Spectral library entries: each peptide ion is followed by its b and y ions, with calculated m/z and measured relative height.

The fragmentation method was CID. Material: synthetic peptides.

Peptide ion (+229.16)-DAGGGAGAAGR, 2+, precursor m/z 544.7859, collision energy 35
<peaks>
m/z:175.1190 | i:110 | id:y1
m/z:216.1217 | i:10 | id:y5++
m/z:232.1404 | i:30 | id:y2
m/z:303.1775 | i:40 | id:y3
m/z:345.1971 | i:639 | id:b1
m/z:374.2146 | i:40 | id:y4
m/z:416.2343 | i:180 | id:b2
m/z:431.2361 | i:90 | id:y5
m/z:473.2557 | i:140 | id:b3
m/z:502.2732 | i:90 | id:y6
m/z:530.2772 | i:140 | id:b4
m/z:559.2947 | i:100 | id:y7
m/z:587.2986 | i:180 | id:b5
m/z:616.3162 | i:130 | id:y8
m/z:658.3358 | i:190 | id:b6
m/z:673.3376 | i:400 | id:y9
m/z:715.3572 | i:370 | id:b7
m/z:744.3748 | i:999 | id:y10
m/z:786.3943 | i:470 | id:b8
m/z:857.4315 | i:380 | id:b9
m/z:914.4529 | i:260 | id:b10
</peaks>

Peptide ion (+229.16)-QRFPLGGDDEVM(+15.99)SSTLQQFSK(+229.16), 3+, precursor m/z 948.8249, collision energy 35
<peaks>
m/z:376.2757 | i:235 | id:y1
m/z:463.3078 | i:294 | id:y2
m/z:514.3299 | i:59 | id:b2
m/z:550.8062 | i:588 | id:b8++
m/z:608.3196 | i:999 | id:b9++
m/z:610.3762 | i:470 | id:y3
m/z:661.3983 | i:59 | id:b3
m/z:672.8409 | i:235 | id:b10++
m/z:722.3751 | i:294 | id:b11++
m/z:738.4348 | i:529 | id:y4
m/z:795.8928 | i:176 | id:b12++
m/z:839.4088 | i:118 | id:b13++
m/z:866.4933 | i:411 | id:y5
m/z:871.5352 | i:176 | id:b5
m/z:882.9249 | i:176 | id:b14++
m/z:933.4487 | i:294 | id:b15++
m/z:979.5774 | i:235 | id:y6
m/z:989.9907 | i:235 | id:b16++
m/z:1054.0200 | i:470 | id:b17++
m/z:1080.6251 | i:176 | id:y7
m/z:1092.5382 | i:59 | id:y18++
m/z:1100.6050 | i:118 | id:b8
m/z:1118.0493 | i:353 | id:b18++
m/z:1167.6571 | i:118 | id:y8
m/z:1191.5835 | i:294 | id:b19++
m/z:1235.0995 | i:118 | id:b20++
m/z:1244.1230 | i:118 | id:y20++
m/z:1254.6891 | i:118 | id:y9
m/z:1344.6746 | i:294 | id:b10
m/z:1401.7245 | i:59 | id:y10
m/z:1443.7429 | i:59 | id:b11
m/z:1629.8356 | i:118 | id:y12
m/z:1744.8624 | i:118 | id:y13
</peaks>

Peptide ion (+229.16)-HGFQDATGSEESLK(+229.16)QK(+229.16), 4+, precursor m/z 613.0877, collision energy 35
<peaks>
m/z:286.1631 | i:10 | id:b3++
m/z:350.1924 | i:120 | id:b4++
m/z:367.2291 | i:40 | id:b1
m/z:376.2757 | i:110 | id:y1
m/z:407.7059 | i:689 | id:b5++
m/z:424.2506 | i:40 | id:b2
m/z:431.2997 | i:330 | id:y3++
m/z:440.6027 | i:20 | id:y7+++
m/z:443.2245 | i:270 | id:b6++
m/z:469.6133 | i:20 | id:y8+++
m/z:487.8418 | i:110 | id:y4++
m/z:488.6205 | i:100 | id:y9+++
m/z:493.7483 | i:190 | id:b7++
m/z:504.3343 | i:340 | id:y2
m/z:522.2590 | i:290 | id:b8++
m/z:531.3578 | i:350 | id:y5++
m/z:545.9821 | i:20 | id:y11+++
m/z:565.7750 | i:100 | id:b9++
m/z:571.3190 | i:140 | id:b3
m/z:595.8791 | i:380 | id:y6++
m/z:627.0106 | i:40 | id:y13+++
m/z:630.2963 | i:90 | id:b10++
m/z:649.3389 | i:380 | id:b14+++
m/z:660.4004 | i:330 | id:y7++
m/z:692.0250 | i:60 | id:b15+++
m/z:694.8176 | i:260 | id:b11++
m/z:699.3776 | i:60 | id:b4
m/z:703.9164 | i:440 | id:y8++
m/z:732.4271 | i:999 | id:y9++
m/z:738.3336 | i:140 | id:b12++
m/z:782.9510 | i:719 | id:y10++
m/z:794.8757 | i:90 | id:b13++
m/z:814.4045 | i:60 | id:b5
m/z:818.4695 | i:150 | id:y11++
m/z:875.9830 | i:180 | id:y12++
m/z:885.4417 | i:70 | id:b6
m/z:940.0123 | i:10 | id:y13++
m/z:973.5046 | i:20 | id:b14++
m/z:986.4893 | i:20 | id:b7
m/z:1043.5107 | i:10 | id:b8
</peaks>

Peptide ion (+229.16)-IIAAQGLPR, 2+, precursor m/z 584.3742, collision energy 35
<peaks>
m/z:175.1190 | i:30 | id:y1
m/z:272.1717 | i:100 | id:y2
m/z:343.2543 | i:450 | id:b1
m/z:385.2558 | i:20 | id:y3
m/z:442.2773 | i:80 | id:y4
m/z:456.3383 | i:260 | id:b2
m/z:527.3754 | i:240 | id:b3
m/z:570.3358 | i:80 | id:y5
m/z:598.4125 | i:120 | id:b4
m/z:641.3729 | i:190 | id:y6
m/z:712.4100 | i:450 | id:y7
m/z:726.4711 | i:100 | id:b5
m/z:783.4926 | i:400 | id:b6
m/z:825.4941 | i:999 | id:y8
m/z:896.5767 | i:470 | id:b7
m/z:993.6295 | i:30 | id:b8
</peaks>

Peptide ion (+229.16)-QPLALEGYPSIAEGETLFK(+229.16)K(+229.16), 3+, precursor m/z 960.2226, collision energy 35
<peaks>
m/z:358.2288 | i:170 | id:b1
m/z:367.2704 | i:10 | id:y2++
m/z:376.2757 | i:80 | id:y1
m/z:440.8047 | i:30 | id:y3++
m/z:497.3467 | i:30 | id:y4++
m/z:547.8705 | i:60 | id:y5++
m/z:568.3656 | i:70 | id:b3
m/z:612.3918 | i:10 | id:y6++
m/z:639.4027 | i:100 | id:b4
m/z:640.9026 | i:120 | id:y7++
m/z:705.4238 | i:40 | id:y8++
m/z:733.5336 | i:90 | id:y2
m/z:740.9424 | i:80 | id:y9++
m/z:752.4868 | i:90 | id:b5
m/z:797.4844 | i:40 | id:y10++
m/z:841.0005 | i:70 | id:y11++
m/z:880.6021 | i:180 | id:y3
m/z:881.5294 | i:170 | id:b6
m/z:889.5269 | i:300 | id:y12++
m/z:938.5508 | i:370 | id:b7
m/z:971.0585 | i:30 | id:y13++
m/z:993.6861 | i:50 | id:y4
m/z:1064.0906 | i:150 | id:y15++
m/z:1094.7338 | i:80 | id:y5
m/z:1101.6141 | i:280 | id:b8
m/z:1120.6326 | i:160 | id:y16++
m/z:1156.1511 | i:110 | id:y17++
m/z:1212.6931 | i:30 | id:y18++
m/z:1223.7764 | i:20 | id:y6
m/z:1252.1960 | i:200 | id:b19++
m/z:1261.2195 | i:999 | id:y19++
m/z:1280.7979 | i:130 | id:y7
m/z:1285.6990 | i:20 | id:b10
m/z:1398.7831 | i:30 | id:b11
m/z:1409.8405 | i:70 | id:y8
m/z:1469.8202 | i:20 | id:b12
m/z:1480.8776 | i:110 | id:y9
m/z:1593.9617 | i:10 | id:y10
m/z:1598.8628 | i:40 | id:b13
m/z:1680.9937 | i:20 | id:y11
m/z:1778.0464 | i:130 | id:y12
m/z:1784.9268 | i:20 | id:b15
m/z:1998.1312 | i:10 | id:y14
m/z:1999.0586 | i:10 | id:b17
</peaks>

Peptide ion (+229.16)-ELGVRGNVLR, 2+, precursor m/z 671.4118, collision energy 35
<peaks>
m/z:288.2030 | i:34 | id:y2
m/z:359.2128 | i:169 | id:b1
m/z:392.7476 | i:34 | id:b5++
m/z:435.7670 | i:17 | id:y8++
m/z:472.2969 | i:68 | id:b2
m/z:478.2798 | i:51 | id:b7++
m/z:492.3091 | i:999 | id:y9++
m/z:501.3144 | i:34 | id:y4
m/z:527.8140 | i:68 | id:b8++
m/z:529.3184 | i:51 | id:b3
m/z:558.3358 | i:220 | id:y5
m/z:584.3560 | i:305 | id:b9++
m/z:628.3867 | i:102 | id:b4
m/z:714.4370 | i:17 | id:y6
m/z:784.4879 | i:119 | id:b5
m/z:813.5054 | i:17 | id:y7
m/z:841.5093 | i:34 | id:b6
m/z:870.5268 | i:34 | id:y8
m/z:955.5522 | i:17 | id:b7
m/z:983.6109 | i:119 | id:y9
m/z:1054.6206 | i:51 | id:b8
m/z:1167.7047 | i:474 | id:b9
</peaks>

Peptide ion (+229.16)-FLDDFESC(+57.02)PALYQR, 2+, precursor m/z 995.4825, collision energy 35
<peaks>
m/z:303.1775 | i:10 | id:y2
m/z:377.2386 | i:170 | id:b1
m/z:466.2408 | i:50 | id:y3
m/z:490.3227 | i:110 | id:b2
m/z:562.2637 | i:20 | id:y9++
m/z:579.3250 | i:40 | id:y4
m/z:605.3496 | i:689 | id:b3
m/z:650.3621 | i:10 | id:y5
m/z:720.3766 | i:999 | id:b4
m/z:747.4148 | i:250 | id:y6
m/z:807.3669 | i:10 | id:y13++
m/z:867.4450 | i:190 | id:b5
m/z:907.4454 | i:120 | id:y7
m/z:996.4876 | i:30 | id:b6
m/z:1083.5197 | i:110 | id:b7
m/z:1123.5200 | i:130 | id:y9
m/z:1243.5503 | i:180 | id:b8
m/z:1270.5885 | i:869 | id:y10
m/z:1340.6030 | i:10 | id:b9
m/z:1385.6155 | i:649 | id:y11
m/z:1411.6401 | i:70 | id:b10
m/z:1500.6423 | i:170 | id:y12
m/z:1524.7242 | i:120 | id:b11
m/z:1613.7264 | i:160 | id:y13
m/z:1687.7875 | i:40 | id:b12
m/z:1815.8461 | i:50 | id:b13
</peaks>

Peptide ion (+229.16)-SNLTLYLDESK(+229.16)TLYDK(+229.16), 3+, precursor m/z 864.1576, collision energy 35
<peaks>
m/z:317.2022 | i:30 | id:b1
m/z:376.2757 | i:410 | id:y1
m/z:431.2452 | i:50 | id:b2
m/z:491.3027 | i:60 | id:y2
m/z:544.3292 | i:60 | id:b3
m/z:613.3815 | i:50 | id:y6++
m/z:645.3769 | i:80 | id:b4
m/z:654.3660 | i:110 | id:y3
m/z:656.8975 | i:230 | id:y7++
m/z:721.4188 | i:400 | id:y8++
m/z:758.4610 | i:210 | id:b5
m/z:767.4501 | i:110 | id:y4
m/z:778.9323 | i:110 | id:y9++
m/z:835.4743 | i:370 | id:y10++
m/z:868.4977 | i:40 | id:y5
m/z:912.5114 | i:70 | id:b12++
m/z:917.0059 | i:50 | id:y11++
m/z:921.5243 | i:80 | id:b6
m/z:969.0534 | i:100 | id:b13++
m/z:973.5480 | i:70 | id:y12++
m/z:1024.0718 | i:150 | id:y13++
m/z:1034.6084 | i:90 | id:b7
m/z:1050.5851 | i:80 | id:b14++
m/z:1080.6139 | i:100 | id:y14++
m/z:1108.0985 | i:999 | id:b15++
m/z:1137.6353 | i:50 | id:y15++
m/z:1149.6353 | i:280 | id:b8
m/z:1278.6779 | i:80 | id:b9
m/z:1312.7877 | i:30 | id:y7
m/z:1365.7100 | i:20 | id:b10
m/z:1441.8303 | i:20 | id:y8
</peaks>